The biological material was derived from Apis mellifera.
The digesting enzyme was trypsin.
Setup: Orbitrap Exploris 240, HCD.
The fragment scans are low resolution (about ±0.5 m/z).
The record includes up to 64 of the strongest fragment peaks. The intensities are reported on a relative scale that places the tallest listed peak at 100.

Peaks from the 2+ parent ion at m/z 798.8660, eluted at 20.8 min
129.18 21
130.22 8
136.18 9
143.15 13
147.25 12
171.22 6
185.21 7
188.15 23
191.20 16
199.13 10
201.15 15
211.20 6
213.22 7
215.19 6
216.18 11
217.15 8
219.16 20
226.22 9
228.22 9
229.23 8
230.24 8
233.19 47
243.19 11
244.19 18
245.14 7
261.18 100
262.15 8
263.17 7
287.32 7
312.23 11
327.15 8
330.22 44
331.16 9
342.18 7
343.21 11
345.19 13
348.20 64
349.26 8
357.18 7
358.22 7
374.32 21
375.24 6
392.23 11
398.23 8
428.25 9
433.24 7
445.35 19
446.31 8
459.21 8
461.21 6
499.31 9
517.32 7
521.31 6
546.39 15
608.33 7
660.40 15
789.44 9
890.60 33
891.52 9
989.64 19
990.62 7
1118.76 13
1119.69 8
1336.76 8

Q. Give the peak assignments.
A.
261.18	y2 or b2
348.20	b3
233.19	a2
330.22	b3-H2O
890.60	y8
374.32	y3
129.18	y1-H2O
989.64	y9
445.35	y4
244.19	y2-NH3 or b2-NH3
546.39	y5
660.40	y6
1118.76	y10
147.25	y1
243.19	b2-H2O or y2-H2O
789.44	y7
428.25	y4-NH3
891.52	y8 iso1
1336.76	y12
446.31	y4 iso1
1119.69	y10 iso1
990.62	y9 iso1
608.33	b5
461.21	b4-H2O
375.24	y3 iso1

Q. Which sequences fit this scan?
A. MESMEVTENTALNK
Confidence: 0.99